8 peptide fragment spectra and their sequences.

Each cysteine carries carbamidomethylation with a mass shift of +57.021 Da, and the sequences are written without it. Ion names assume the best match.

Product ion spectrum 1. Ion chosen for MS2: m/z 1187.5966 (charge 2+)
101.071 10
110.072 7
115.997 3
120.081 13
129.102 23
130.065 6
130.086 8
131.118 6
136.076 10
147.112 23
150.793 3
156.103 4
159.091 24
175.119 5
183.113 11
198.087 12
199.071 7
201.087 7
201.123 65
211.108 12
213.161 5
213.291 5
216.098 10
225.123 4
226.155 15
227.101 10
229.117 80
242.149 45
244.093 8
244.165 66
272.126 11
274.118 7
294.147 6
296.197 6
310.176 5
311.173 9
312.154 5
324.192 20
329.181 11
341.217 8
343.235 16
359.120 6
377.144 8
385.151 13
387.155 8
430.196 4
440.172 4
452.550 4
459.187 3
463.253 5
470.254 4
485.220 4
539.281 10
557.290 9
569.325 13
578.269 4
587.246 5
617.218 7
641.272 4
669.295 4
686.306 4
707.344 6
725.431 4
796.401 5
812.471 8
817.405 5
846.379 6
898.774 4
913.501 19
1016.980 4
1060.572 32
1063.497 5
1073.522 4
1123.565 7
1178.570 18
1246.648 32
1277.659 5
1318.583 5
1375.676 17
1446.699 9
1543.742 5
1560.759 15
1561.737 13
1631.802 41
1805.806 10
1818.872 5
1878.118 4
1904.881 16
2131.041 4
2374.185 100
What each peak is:
m/z 147.11: y1 +K
m/z 244.17: y2 +P
m/z 343.24: y3 +V
m/z 569.33: y5 +PE
m/z 725.43: y6 +R
m/z 812.47: y7 +S
m/z 913.50: y8 +T
m/z 1060.57: y9 +F
m/z 1246.65: y10 +W
m/z 1375.68: y11 +E
m/z 1446.70: y12 +A
m/z 1560.76: y13 +N
m/z 1631.80: y14 +A
m/z 1904.88: y16 +SW
m/z 1016.98: y17++ +Q
m/z 1073.52: y18++ +L
m/z 229.12: b2 +EV
m/z 470.25: b4 +LQ
m/z 557.29: b5 +S
m/z 2131.04: b18
m/z 129.10: y1-H2O
m/z 130.09: y1-NH3
m/z 226.16: y2-H2O
m/z 1543.74: y13-NH3
m/z 211.11: b2-H2O
m/z 324.19: b3-H2O
m/z 539.28: b5-H2O
m/z 796.40: b7-H2O
m/z 201.12: a2
m/z 1178.57: p-H2O++
m/z 198.09: QS-H2O internal
m/z 201.09: AE internal
m/z 216.10: QS internal
m/z 227.10: PE internal
m/z 242.15: LQ internal
m/z 274.12: SW internal
m/z 329.18: LQS internal
m/z 341.22: VLQ internal
m/z 101.07: Q immonium
m/z 120.08: F immonium
m/z 159.09: W immonium
Top hit: EVLQSWANAEWFTSRPEVPK (99%)

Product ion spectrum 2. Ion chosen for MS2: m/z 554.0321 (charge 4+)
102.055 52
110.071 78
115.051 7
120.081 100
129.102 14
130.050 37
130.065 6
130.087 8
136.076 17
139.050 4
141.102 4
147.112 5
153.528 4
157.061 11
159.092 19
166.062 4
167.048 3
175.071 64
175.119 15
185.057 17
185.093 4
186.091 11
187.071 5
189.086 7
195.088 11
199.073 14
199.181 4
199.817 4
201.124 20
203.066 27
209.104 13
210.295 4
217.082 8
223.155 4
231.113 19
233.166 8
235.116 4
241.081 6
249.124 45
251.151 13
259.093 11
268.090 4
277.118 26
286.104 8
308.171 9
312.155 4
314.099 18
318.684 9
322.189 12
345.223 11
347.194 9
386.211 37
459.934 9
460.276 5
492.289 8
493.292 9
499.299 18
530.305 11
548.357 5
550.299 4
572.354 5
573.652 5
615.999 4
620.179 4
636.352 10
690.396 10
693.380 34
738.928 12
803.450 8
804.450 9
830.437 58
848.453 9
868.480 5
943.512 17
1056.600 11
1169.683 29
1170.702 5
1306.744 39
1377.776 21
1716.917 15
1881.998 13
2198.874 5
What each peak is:
m/z 175.12: y1 +R
m/z 386.21: y3 +PN
m/z 499.30: y4 +L
m/z 636.35: y5 +H
m/z 318.68: y5++
m/z 693.38: y6 +G
m/z 347.19: y6++
m/z 830.44: y7 +H
m/z 943.51: y8 +I
m/z 1056.60: y9 +L
m/z 1169.68: y10 +L
m/z 1306.74: y11 +H
m/z 1377.78: y12 +A
m/z 459.93: y12+++
m/z 738.93: y13++ +V
m/z 803.45: y14++ +E
m/z 1882.00: y16 +FE
m/z 203.07: b2 +DS
m/z 1716.92: y15-H2O
m/z 185.06: b2-H2O
m/z 314.10: b3-H2O
m/z 175.07: a2
m/z 189.09: SE-CO internal
m/z 195.09: HG internal
m/z 199.07: SE-H2O internal
m/z 209.10: AH internal
m/z 217.08: SE internal
m/z 223.16: HL-CO internal
m/z 241.08: EE-H2O internal
m/z 249.12: EF-CO internal
m/z 251.15: HL internal
m/z 259.09: EE internal
m/z 277.12: EF internal
m/z 308.17: VAH internal
m/z 322.19: AHL internal
m/z 102.06: E immonium
m/z 110.07: H immonium
m/z 120.08: F immonium
Top hit: DSEFEEVAHLLIHGHLPNR (99%)

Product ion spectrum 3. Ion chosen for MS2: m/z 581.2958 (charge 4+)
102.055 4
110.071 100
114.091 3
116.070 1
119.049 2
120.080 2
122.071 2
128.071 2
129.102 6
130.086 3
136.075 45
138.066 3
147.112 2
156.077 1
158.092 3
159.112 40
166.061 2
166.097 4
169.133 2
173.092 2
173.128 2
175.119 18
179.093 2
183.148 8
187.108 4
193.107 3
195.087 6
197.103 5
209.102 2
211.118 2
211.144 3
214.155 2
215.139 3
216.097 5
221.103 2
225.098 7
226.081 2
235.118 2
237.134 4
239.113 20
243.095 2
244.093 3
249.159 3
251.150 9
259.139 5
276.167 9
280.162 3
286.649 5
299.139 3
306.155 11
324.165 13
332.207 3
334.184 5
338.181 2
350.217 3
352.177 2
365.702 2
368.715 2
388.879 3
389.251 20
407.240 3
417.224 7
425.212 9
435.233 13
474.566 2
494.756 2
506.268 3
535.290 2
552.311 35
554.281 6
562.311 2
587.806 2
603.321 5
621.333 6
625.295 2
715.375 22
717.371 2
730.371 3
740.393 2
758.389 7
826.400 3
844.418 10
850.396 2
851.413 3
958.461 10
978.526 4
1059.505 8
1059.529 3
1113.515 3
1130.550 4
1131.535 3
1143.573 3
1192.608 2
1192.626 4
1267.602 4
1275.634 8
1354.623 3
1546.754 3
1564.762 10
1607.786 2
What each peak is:
m/z 175.12: y1 +R
m/z 276.17: y2 +T
m/z 389.25: y3 +L
m/z 552.31: y4 +Y
m/z 715.38: y5 +Y
m/z 844.42: y6 +E
m/z 958.46: y7 +N
m/z 1059.51: y8 +T
m/z 1130.55: y9 +A
m/z 1267.60: y10 +H
m/z 1354.62: y11 +S
m/z 1564.76: y13 +PI
m/z 851.41: y14++ +H
m/z 187.11: b2 +SV
m/z 324.17: b3 +H
m/z 425.21: b4 +T
m/z 621.33: b6 +PV
m/z 758.39: b7 +H
m/z 1192.63: b11
m/z 1607.79: b15
m/z 158.09: y1-NH3
m/z 259.14: y2-NH3
m/z 535.29: y4-NH3
m/z 826.40: y6-H2O
m/z 1113.52: y9-NH3
m/z 625.30: y10-H2O++
m/z 1546.75: y13-H2O
m/z 1059.53: y18-H2O++
m/z 306.16: b3-H2O
m/z 603.32: b6-H2O
m/z 587.81: b11-H2O++
m/z 159.11: a2
m/z 173.09: AT internal
m/z 183.15: PI-CO internal
m/z 197.10: SH-CO internal
m/z 209.10: HA internal
m/z 211.12: HT-CO internal
m/z 211.14: PI internal
m/z 215.14: LT internal
m/z 216.10: TN internal
m/z 221.10: HT-H2O internal
m/z 225.10: SH internal
m/z 226.08: NE-H2O internal
m/z 235.12: HP internal
m/z 237.13: VH internal
m/z 239.11: HT internal
m/z 244.09: NE internal
m/z 334.18: PVH internal
m/z 338.18: VHT internal
m/z 435.23: VHTP internal
m/z 506.27: PISHA internal
m/z 102.06: E immonium
m/z 110.07: H immonium
m/z 136.08: Y immonium
Top hit: SVHTPVHPISHATNEYYLTR (99%)

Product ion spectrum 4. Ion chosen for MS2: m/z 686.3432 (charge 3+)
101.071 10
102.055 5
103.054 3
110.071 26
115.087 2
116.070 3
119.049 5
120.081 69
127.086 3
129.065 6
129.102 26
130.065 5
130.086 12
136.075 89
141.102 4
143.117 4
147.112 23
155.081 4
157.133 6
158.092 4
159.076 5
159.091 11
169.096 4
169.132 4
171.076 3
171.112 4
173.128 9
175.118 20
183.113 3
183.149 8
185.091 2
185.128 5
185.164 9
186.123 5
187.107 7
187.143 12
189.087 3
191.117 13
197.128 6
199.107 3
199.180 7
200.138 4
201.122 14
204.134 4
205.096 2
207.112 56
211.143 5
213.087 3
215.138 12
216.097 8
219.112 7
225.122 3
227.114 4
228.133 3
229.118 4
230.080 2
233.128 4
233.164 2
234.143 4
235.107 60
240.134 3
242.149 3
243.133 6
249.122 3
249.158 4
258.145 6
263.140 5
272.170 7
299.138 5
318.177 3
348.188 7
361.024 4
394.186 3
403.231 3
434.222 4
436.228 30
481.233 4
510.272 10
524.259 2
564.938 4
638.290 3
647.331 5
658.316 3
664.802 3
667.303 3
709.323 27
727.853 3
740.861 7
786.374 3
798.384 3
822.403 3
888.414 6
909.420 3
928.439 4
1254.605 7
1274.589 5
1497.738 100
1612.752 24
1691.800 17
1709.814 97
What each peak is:
m/z 175.12: y1 +R
m/z 436.23: y4 +GFG
m/z 709.32: y7 +GTD
m/z 822.40: y8 +L
m/z 1254.61: y12
m/z 1497.74: y14 +SR
m/z 1612.75: y15 +D
m/z 1709.81: y16 +P
m/z 235.11: b2 +AY
m/z 348.19: b3 +L
m/z 158.09: y1-NH3
m/z 740.86: y14-NH3++
m/z 1691.80: y16-H2O
m/z 786.37: b7-NH3
m/z 207.11: a2
m/z 143.12: LG-CO internal
m/z 159.08: GT internal
m/z 171.11: LG internal
m/z 183.15: LP-CO internal
m/z 185.09: PD-CO internal
m/z 187.14: TL-CO internal
m/z 197.13: TL-H2O internal
m/z 205.10: GF internal
m/z 211.14: LP internal
m/z 213.09: PD internal
m/z 215.14: TL internal
m/z 120.08: F immonium
m/z 136.08: Y immonium
Top hit: AYLPDSRPYATLGTDGFGR (99%)

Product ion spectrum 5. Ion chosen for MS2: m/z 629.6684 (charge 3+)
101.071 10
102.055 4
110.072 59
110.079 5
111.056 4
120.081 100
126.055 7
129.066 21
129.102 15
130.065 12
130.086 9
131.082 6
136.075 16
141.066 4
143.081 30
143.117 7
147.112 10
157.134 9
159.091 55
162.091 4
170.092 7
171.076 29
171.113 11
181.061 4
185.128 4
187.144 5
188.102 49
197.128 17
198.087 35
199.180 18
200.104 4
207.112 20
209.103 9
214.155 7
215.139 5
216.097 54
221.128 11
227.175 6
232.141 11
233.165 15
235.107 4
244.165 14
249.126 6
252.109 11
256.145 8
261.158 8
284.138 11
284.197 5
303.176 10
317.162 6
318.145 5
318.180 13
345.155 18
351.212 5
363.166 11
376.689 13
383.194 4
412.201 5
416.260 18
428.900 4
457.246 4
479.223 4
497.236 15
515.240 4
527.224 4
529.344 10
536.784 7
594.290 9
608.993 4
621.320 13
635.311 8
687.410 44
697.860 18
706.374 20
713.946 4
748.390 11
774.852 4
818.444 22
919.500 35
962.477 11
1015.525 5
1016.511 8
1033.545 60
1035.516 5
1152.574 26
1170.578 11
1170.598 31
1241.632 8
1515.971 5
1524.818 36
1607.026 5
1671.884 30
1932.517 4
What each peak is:
m/z 232.14: y2 +GR
m/z 303.18: y3 +A
m/z 416.26: y4 +L
m/z 529.34: y5 +L
m/z 687.41: y7 +GT
m/z 818.44: y8 +M
m/z 919.50: y9 +T
m/z 1033.55: y10 +N
m/z 1170.60: y11 +H
m/z 1241.63: y12 +A
m/z 621.32: y12++
m/z 706.37: y14++ +GL
m/z 1524.82: y15 +I
m/z 1671.88: y16 +F
m/z 216.10: b2 +NT
m/z 363.17: b3 +F
m/z 1015.53: y10-H2O
m/z 1016.51: y10-NH3
m/z 1152.57: y11-H2O
m/z 697.86: y14-NH3++
m/z 198.09: b2-H2O
m/z 345.16: b3-H2O
m/z 188.10: a2
m/z 101.07: AG-CO internal
m/z 129.07: AG internal
m/z 143.12: IG-CO internal
m/z 157.13: LA-CO internal
m/z 171.11: IG internal
m/z 185.13: LA internal
m/z 187.14: TL-CO internal
m/z 197.13: TL-H2O internal
m/z 199.18: LL-CO internal
m/z 209.10: AH internal
m/z 215.14: TL internal
m/z 227.18: LL internal
m/z 233.17: FI-CO internal
m/z 252.11: HN internal
m/z 261.16: FI internal
m/z 284.20: IGL internal
m/z 318.18: FIG internal
m/z 110.07: H immonium
m/z 120.08: F immonium
Top hit: NTFIGLAHNTMGTLLAGR (99%)

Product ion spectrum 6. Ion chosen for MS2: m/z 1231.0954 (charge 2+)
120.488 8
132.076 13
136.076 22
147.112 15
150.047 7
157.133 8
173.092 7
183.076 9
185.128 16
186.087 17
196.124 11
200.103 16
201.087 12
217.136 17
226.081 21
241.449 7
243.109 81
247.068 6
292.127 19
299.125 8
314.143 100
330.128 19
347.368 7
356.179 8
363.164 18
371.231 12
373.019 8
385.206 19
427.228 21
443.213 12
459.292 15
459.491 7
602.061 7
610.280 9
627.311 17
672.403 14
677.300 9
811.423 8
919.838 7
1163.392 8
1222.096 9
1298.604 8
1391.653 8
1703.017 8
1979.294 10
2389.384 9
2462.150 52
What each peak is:
m/z 147.11: y1 +K
m/z 459.29: y4 +AQI
m/z 672.40: y6 +NV
m/z 243.11: b2 +NQ
m/z 314.14: b3 +A
m/z 427.23: b4 +I
m/z 627.31: b6 +EA
m/z 811.42: b8 +LA
m/z 371.23: y3-NH3
m/z 226.08: b2-NH3
m/z 610.28: b6-NH3
m/z 1222.10: p-H2O++
m/z 157.13: AI-CO internal
m/z 173.09: EA-CO internal
m/z 183.08: EA-H2O internal
m/z 185.13: AI internal
m/z 200.10: QA internal
m/z 201.09: EA internal
m/z 292.13: GYA internal
m/z 330.13: EAE internal
m/z 385.21: AIEA internal
m/z 136.08: Y immonium
Top hit: NQAIEALAGDAEAEGYADNVAQIK (90%)

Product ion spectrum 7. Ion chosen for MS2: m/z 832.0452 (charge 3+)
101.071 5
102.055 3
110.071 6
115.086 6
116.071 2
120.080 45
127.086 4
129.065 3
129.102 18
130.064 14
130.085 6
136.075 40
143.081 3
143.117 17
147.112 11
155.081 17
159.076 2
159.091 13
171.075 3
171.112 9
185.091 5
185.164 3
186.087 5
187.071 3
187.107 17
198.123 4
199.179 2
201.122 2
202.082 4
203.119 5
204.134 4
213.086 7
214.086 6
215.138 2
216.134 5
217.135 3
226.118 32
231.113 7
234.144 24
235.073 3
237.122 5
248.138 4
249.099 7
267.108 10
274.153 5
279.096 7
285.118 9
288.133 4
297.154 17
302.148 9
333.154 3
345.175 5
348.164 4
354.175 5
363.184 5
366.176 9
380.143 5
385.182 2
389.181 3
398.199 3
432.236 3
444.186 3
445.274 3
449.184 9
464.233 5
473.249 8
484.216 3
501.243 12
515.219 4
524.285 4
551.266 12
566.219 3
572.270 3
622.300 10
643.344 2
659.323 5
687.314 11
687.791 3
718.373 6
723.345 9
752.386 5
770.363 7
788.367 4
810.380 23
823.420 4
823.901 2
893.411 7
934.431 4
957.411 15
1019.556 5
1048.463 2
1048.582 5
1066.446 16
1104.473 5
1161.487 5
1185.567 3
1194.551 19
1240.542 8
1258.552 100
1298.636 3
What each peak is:
m/z 147.11: y1 +K
m/z 234.14: y2 +S
m/z 363.18: y3 +E
m/z 464.23: y4 +T
m/z 551.27: y5 +S
m/z 622.30: y6 +A
m/z 723.35: y7 +T
m/z 810.38: y8 +S
m/z 957.41: y9 +M(+15.99)
m/z 1104.47: y10 +F
m/z 1161.49: y11 +G
m/z 1258.55: y12 +P
m/z 171.11: b2 +AV
m/z 524.29: b6
m/z 129.10: y1-H2O
m/z 130.09: y1-NH3
m/z 216.13: y2-H2O
m/z 345.18: y3-H2O
m/z 893.41: y9-CH4SO
m/z 1194.55: y12-CH4SO
m/z 1240.54: y12-H2O
m/z 143.12: a2
m/z 127.09: PG-CO internal
m/z 129.07: AG internal
m/z 155.08: PG internal
m/z 159.08: AS internal
m/z 185.09: DP-CO internal
m/z 198.12: PQ-CO internal
m/z 213.09: DP internal
m/z 226.12: PQ internal
m/z 235.07: M(+15.99)S internal
m/z 279.10: YD internal
m/z 288.13: WT internal
m/z 297.15: PQA internal
m/z 302.15: PGF internal
m/z 354.18: PQAG internal
m/z 380.14: TYD internal
m/z 449.18: PGFM(+15.99) internal
m/z 501.24: PQAGF internal
m/z 566.22: WTYD internal
m/z 101.07: Q immonium
m/z 102.06: E immonium
m/z 120.08: F immonium
m/z 136.08: Y immonium
m/z 159.09: W immonium
Top hit: AVPQAGFWTYDPGFM(+15.99)STASTESK (99%)

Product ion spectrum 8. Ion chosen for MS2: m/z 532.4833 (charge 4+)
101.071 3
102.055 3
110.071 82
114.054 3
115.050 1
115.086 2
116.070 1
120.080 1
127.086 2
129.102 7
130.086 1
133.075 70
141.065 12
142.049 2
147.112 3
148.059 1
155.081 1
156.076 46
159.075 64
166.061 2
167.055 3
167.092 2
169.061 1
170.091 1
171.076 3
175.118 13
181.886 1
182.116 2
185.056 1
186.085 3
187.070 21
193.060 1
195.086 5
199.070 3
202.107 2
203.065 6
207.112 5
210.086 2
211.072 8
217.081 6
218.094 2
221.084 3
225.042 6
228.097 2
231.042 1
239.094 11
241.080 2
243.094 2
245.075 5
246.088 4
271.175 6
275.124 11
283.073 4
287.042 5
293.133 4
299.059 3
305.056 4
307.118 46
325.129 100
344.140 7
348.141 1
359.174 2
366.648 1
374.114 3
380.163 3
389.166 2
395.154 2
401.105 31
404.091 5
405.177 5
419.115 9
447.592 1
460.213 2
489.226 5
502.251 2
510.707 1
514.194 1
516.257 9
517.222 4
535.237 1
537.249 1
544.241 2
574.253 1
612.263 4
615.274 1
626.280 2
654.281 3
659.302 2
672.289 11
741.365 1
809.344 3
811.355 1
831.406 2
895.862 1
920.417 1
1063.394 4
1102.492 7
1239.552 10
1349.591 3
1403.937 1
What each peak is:
m/z 156.08: y1 +H
m/z 293.13: y2 +H
m/z 544.24: y5 +GGH
m/z 615.27: y6 +A
m/z 672.29: y7 +G
m/z 809.34: y8 +H
m/z 405.18: y8++
m/z 1102.49: y11 +GHV
m/z 1239.55: y12 +H
m/z 537.25: y15+++ +ELQ
m/z 187.07: b2 +DA
m/z 612.26: b18+++
m/z 275.12: y2-H2O
m/z 169.06: b2-H2O
m/z 159.08: a2
m/z 186.09: GAG internal
m/z 374.11: DEE internal
m/z 389.17: GGHH internal
m/z 101.07: Q immonium
m/z 102.06: E immonium
m/z 110.07: H immonium
Top hit: DASDEELQHGHVHGAGGHHH (99%)

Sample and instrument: The protease here was trypsin. Measurements were performed with Q Exactive as the instrument. Note that fragments of known charge are reported as if singly charged.